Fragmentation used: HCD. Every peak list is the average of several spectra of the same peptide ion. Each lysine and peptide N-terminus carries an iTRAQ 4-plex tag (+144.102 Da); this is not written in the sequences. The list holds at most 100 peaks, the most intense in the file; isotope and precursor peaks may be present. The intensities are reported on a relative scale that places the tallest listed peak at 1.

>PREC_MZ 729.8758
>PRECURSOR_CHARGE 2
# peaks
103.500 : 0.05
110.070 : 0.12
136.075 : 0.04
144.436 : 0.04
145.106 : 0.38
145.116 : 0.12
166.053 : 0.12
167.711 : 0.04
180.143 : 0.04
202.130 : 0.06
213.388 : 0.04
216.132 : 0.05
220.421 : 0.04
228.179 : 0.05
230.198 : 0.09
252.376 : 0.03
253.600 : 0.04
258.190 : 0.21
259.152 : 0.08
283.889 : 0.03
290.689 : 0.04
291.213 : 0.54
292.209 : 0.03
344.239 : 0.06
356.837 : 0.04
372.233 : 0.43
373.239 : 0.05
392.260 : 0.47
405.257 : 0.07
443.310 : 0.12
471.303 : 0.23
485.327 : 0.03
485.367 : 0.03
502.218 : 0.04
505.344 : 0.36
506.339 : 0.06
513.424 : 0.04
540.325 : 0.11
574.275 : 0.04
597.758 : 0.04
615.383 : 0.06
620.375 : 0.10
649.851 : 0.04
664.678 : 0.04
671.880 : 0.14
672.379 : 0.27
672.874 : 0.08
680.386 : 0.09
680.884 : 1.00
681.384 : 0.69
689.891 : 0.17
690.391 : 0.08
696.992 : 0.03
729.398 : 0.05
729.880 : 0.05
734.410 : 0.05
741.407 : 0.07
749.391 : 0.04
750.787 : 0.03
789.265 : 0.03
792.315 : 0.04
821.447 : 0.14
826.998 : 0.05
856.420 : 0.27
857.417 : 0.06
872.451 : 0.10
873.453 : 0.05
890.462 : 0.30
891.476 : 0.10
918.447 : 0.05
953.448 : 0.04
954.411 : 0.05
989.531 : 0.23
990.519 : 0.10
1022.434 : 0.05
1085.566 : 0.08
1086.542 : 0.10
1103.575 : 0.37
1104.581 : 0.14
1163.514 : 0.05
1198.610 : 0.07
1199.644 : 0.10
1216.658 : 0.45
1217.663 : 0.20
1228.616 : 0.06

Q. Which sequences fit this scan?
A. LNVS[Phospho]SNDITK
Estimated confidence: firm

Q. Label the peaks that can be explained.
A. 291.213: y1, 392.260: y2, 505.344: y3, 620.375: y4, 734.410: y5, 821.447: y6, 258.190: b1, 372.233: b2, 471.303: b3, 954.411: b7, 890.462: y7-H3PO4, 989.531: y8-H3PO4, 1103.575: y9-H3PO4, 540.325: b4-H3PO4, 741.407: b6-H3PO4, 856.420: b7-H3PO4, 230.198: a1, 344.239: a2, 443.310: a3, 680.884: parent-H3PO4²⁺, 729.880: parent²⁺, 145.106: tag ion, 373.239: b2+i, 506.339: y3+i, 681.384: parent-H3PO4²⁺+i, 857.417: b7-H3PO4+i, 891.476: y7-H3PO4+i, 990.519: y8-H3PO4+i, 1104.581: y9-H3PO4+i

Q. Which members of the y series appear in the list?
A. y1, y2, y3, y4, y5 and y6.

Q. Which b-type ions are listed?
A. b1, b2, b3 and b7.

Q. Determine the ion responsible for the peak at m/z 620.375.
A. Ion y4 is the peak at m/z 620.375: the last 4 residues (DITK), charge 1+.